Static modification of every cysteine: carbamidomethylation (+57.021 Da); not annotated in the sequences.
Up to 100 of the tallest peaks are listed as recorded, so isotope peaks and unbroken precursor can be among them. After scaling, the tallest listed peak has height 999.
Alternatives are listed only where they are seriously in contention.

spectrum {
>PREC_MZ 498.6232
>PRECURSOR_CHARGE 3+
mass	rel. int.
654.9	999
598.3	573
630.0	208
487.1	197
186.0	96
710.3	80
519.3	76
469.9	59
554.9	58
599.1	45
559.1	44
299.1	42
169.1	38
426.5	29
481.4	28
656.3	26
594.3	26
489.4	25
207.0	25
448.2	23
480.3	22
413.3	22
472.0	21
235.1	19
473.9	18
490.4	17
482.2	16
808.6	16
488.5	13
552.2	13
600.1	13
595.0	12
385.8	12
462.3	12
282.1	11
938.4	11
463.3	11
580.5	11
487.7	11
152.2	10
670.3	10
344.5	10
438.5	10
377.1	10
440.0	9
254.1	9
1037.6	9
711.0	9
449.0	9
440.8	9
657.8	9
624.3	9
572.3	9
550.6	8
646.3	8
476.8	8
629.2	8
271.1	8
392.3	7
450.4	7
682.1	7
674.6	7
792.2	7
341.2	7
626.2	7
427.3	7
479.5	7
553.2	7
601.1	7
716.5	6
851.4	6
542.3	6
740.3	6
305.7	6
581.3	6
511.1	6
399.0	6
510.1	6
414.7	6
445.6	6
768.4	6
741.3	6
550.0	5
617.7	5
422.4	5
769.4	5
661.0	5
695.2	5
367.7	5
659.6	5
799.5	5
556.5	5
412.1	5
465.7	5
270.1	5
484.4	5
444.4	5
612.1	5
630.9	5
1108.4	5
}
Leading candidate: GQISAVSGNVVHVVK
Confidence in the match: high
PTMs: none
Elemental formula: C65H112N20O20
Calculated mass: 1492.8362 Da
Explained intensity: 61%
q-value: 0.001
Neutral mass: 1492.848 Da
Stretches of unproven order: G1-Q2, G8-K15
Labelled peaks: 169.1 b2-NH3; 186.0 b2; 299.1 b3; 426.5 y8 2+; 448.2 b10-H2O 2+; 469.9 y9 2+; 519.3 y10 2+; 554.9 y11 2+; 598.3 y12 2+; 654.9 y13 2+; 710.3 y14-H2O 2+ or y14-NH3 2+

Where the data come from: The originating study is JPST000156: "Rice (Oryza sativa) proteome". The sample under study is from Oryza sativa. Experimental condition: material: undifferentiated cultured cells; extract: tryptic digest; fraction: IEF fraction 5. The peptides come from proteins digested with trypsin. The experiment used LTQ Orbitrap as its mass spectrometer. Fragments were measured at unit resolution, so match them within 0.5 m/z.